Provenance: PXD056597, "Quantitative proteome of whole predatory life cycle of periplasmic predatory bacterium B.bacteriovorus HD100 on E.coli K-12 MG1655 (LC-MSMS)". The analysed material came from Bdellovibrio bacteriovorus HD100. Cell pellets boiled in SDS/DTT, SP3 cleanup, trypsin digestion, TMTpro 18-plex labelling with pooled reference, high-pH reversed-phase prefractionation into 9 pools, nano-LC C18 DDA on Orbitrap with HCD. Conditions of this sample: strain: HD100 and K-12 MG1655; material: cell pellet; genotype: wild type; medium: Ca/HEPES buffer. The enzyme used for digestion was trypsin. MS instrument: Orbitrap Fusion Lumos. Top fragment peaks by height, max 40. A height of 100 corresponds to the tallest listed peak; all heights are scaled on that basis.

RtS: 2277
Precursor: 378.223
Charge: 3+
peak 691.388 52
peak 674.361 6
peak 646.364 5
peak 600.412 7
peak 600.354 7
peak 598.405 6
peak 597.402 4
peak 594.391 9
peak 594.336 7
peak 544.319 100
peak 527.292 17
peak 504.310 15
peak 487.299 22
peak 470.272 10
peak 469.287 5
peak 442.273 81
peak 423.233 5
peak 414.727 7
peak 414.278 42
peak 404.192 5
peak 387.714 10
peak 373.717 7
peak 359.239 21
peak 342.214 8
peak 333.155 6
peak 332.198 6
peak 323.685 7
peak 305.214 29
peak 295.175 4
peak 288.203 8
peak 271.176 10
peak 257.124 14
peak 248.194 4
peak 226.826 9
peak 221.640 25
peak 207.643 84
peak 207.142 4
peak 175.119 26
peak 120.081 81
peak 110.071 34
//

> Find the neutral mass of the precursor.
M = (m/z − 1.00728) × 3 = 1131.647 Da.

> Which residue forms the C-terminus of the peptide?
Arginine, symbol R.

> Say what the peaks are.
175.12 (y1 +R); 288.20 (y2 +I); 359.24 (y3 +A); 487.30 (y4 +Q); 544.32 (y5 +G); 691.39 (y6 +F); 442.27 (b1 +[TMTpro]-H); 221.64 (b1(2+)); 295.18 (b2(2+) +F); 646.36 (b3 +G); 323.69 (b3(2+)); 387.71 (b4(2+) +Q); 423.23 (b5(2+) +A); 271.18 (y2-17); 342.21 (y3-17); 469.29 (y4-18); 470.27 (y4-17); 527.29 (y5-17); 674.36 (y6-17); 414.28 (a1); 257.12 (internal GQA); 333.16 (internal FGQ); 404.19 (internal FGQA); 110.07 (imm(H)); 120.08 (imm(F)); 305.21 (whole tag)

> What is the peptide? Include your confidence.
[TMTpro]-HFGQAIR
Conf.: confident, 99%
Alternative assignments: none

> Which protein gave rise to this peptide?
Phospho-N-acetylmuramoyl-pentapeptide-transferase (mraY, Q6MIF7), residues 52 to 58.